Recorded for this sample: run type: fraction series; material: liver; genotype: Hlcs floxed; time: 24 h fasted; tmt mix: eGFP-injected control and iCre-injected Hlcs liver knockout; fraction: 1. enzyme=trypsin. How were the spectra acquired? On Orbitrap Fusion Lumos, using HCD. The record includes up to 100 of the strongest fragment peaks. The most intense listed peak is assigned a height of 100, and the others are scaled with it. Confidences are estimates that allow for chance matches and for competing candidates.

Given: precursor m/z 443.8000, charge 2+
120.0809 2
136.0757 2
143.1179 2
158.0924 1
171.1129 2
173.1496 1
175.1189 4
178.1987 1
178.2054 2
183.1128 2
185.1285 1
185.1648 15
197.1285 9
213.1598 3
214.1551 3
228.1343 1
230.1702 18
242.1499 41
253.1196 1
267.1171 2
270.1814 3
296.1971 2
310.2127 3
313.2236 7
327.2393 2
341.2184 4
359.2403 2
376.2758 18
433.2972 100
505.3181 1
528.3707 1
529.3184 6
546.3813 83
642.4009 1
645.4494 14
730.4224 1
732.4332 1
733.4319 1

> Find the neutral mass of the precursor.
885.585 Da = 2 × (m/z − 1.00728).

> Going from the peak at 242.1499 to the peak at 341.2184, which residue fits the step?
Gap of 99.0685 observed, consistent with residue mass 99.0684 for valine (V).

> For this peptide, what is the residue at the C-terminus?
Lysine, i.e. K.

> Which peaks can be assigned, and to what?
376.2758: y1 +K[TMT6plex]; 433.2972: y2 +G; 546.3813: y3 +I; 645.4494: y4 +V; 242.1499: b3 +AGL; 341.2184: b4 +V; 528.3707: y3-H2O; 214.1551: a3; 313.2236: a4; 143.1179: GL-CO internal; 171.1129: GL internal; 185.1648: LV-CO internal; 213.1598: LV internal; 270.1814: GLV internal; 230.1702: whole tag

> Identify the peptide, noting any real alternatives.
AGLVIGK[TMT6plex]
Match confidence: 90%

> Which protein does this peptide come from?
Far upstream element-binding protein 1 (Fubp1, Q91WJ8), residues 193 to 199; number of other genes with the same peptide: 1.